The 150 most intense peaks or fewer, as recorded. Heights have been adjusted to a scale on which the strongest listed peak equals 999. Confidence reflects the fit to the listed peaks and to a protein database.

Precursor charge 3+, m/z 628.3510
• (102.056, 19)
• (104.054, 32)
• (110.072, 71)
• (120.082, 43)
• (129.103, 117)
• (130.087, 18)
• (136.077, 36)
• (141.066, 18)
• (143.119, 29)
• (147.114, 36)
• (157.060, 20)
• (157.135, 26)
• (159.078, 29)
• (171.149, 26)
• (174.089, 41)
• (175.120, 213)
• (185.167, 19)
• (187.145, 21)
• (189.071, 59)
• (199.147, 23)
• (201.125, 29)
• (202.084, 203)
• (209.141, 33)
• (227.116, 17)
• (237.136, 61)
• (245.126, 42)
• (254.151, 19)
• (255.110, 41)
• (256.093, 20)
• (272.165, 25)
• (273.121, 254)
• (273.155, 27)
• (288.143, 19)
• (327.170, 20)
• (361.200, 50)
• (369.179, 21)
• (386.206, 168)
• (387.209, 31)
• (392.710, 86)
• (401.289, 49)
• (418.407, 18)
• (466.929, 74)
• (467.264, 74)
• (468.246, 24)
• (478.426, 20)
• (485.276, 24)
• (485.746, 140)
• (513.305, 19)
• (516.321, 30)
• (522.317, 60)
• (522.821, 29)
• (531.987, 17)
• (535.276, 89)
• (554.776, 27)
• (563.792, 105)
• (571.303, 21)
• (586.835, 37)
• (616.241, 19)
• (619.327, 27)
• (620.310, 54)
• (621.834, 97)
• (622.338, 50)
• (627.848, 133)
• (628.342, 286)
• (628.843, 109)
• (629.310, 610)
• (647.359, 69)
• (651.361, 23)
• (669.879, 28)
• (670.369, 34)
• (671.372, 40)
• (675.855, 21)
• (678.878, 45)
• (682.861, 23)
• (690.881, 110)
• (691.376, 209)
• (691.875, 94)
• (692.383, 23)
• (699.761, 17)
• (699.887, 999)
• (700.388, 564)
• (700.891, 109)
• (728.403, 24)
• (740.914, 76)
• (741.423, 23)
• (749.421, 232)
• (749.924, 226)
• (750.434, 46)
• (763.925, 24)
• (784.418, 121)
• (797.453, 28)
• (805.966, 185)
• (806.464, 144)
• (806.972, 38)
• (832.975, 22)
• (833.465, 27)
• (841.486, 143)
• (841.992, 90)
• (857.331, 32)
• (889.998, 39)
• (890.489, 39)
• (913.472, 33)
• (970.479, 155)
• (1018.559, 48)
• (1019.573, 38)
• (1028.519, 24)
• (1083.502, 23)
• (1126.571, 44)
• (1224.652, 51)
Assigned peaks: 102.056 (E immonium), 120.082 (F immonium), 141.066 (internal SA-H2O), 159.078 (internal SA), 174.089 (a2), 175.120 (y1), 202.084 (b2), 245.126 (a3), 255.110 (b3-H2O), 256.093 (b3-NH3), 273.121 (b3), 369.179 (b4-NH3), 386.206 (b4), 387.209 (b4 isotope), 467.264 (b5-H2O), 468.246 (b5-NH3), 485.276 (b5), 522.317 (y8++), 522.821 (y8++ isotope), 586.835 (y9++), 651.361 (y10++), 690.881 (y11-H2O++), 691.376 (y11-NH3++), 691.875 (y11-NH3++ isotope), 699.887 (y11++), 700.388 (y11++ isotope), 700.891 (y11++ 2nd isotope), 740.914 (y12-NH3++), 749.421 (y12++), 749.924 (y12++ isotope), 797.453 (y13-NH3++), 805.966 (y13++), 806.464 (y13++ isotope), 806.972 (y13++ 2nd isotope), 832.975 (y14-NH3++), 841.486 (y14++), 841.992 (y14++ isotope)
Leading candidate: NSALVPEEARPQIFRR, probability 99%
PTMs: none
Molecular formula: C82H135N27O24
Precursor mass error: +7.3 ppm
Cleavages seen: 8 of 15
From protein: histidine kinase (C3Y92_04825, A0A4P6HHK2)
Measured neutral mass: 1882.031 Da
Order not shown by the fragments: N1-S2, A9-R15
Likely co-fragmented peptide: MGVGEHMDIIR (2+), giving 189.071 (b2), 401.289 (y3), 516.321 (y4), 647.359 (y5), 784.418 (y6), 857.331 (b8), 970.479 (y8), 1083.502 (b10), 1126.571 (y10)

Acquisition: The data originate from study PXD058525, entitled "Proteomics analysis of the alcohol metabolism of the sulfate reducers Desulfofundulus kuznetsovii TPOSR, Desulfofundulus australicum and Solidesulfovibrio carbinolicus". Experimental condition: material: cells; genotype: wild type; treatment: electron donor: methanol; dose: 20 mM; medium: sulfate basal medium with cobalt and vitamin B12; time: mid-exponential phase. Proteins were cut into peptides with trypsin. Mass spectrometer: Orbitrap Exploris 480. Fragmentation method: HCD.